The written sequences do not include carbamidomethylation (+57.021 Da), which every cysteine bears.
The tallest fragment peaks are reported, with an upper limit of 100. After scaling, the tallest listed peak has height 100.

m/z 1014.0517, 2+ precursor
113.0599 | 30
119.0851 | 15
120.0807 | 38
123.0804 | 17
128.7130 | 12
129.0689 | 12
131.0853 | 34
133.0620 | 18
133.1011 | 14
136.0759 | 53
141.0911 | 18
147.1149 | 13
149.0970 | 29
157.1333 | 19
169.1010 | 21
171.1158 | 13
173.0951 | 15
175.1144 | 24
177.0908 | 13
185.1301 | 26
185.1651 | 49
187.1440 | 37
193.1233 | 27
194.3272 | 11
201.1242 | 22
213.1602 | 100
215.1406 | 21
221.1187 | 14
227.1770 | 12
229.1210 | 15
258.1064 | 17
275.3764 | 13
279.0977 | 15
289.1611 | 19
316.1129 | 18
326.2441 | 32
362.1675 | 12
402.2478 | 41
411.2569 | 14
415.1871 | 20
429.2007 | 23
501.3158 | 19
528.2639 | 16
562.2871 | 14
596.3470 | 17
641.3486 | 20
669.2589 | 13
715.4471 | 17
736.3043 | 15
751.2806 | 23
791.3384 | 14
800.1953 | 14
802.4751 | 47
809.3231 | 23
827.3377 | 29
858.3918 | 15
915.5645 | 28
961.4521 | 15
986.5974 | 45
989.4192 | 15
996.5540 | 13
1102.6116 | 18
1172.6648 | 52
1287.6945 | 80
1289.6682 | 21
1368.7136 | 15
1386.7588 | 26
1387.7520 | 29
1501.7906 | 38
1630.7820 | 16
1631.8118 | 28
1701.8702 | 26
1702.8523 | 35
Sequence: VIIAEDVDGEALSTLVLNR (confidence 0.99)
Mods: none
Molecular formula: C88H151N23O31
Calculated mass: 2026.0946 Da
Mass error: -2.9 ppm
Intensity explained: 41%
Cleavages seen: 13 of 18
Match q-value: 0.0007
Neutral mass: 2026.089 Da
Peptide ends: one end was not made by the enzyme
Assigned peaks: 185.1651 is a2, 213.1602 is b2, 258.1064 is internal-GEA, 289.1611 is y2, 316.1129 is internal-AED, 326.2441 is b3, 402.2478 is y3, 429.2007 is internal-IAED, 501.3158 is y4, 641.3486 is b6, 715.4471 is y6, 802.4751 is y7, 915.5645 is y8, 986.5974 is y9, 1172.6648 is y11, 1287.6945 is y12, 1386.7588 is y13, 1387.7520 is y13+i, 1501.7906 is y14, 1701.8702 is y16

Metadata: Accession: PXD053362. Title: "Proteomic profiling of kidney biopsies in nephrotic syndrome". Biological source: Homo sapiens. The proteins had been digested by trypsin. These are HCD spectra acquired on Orbitrap Exploris 480.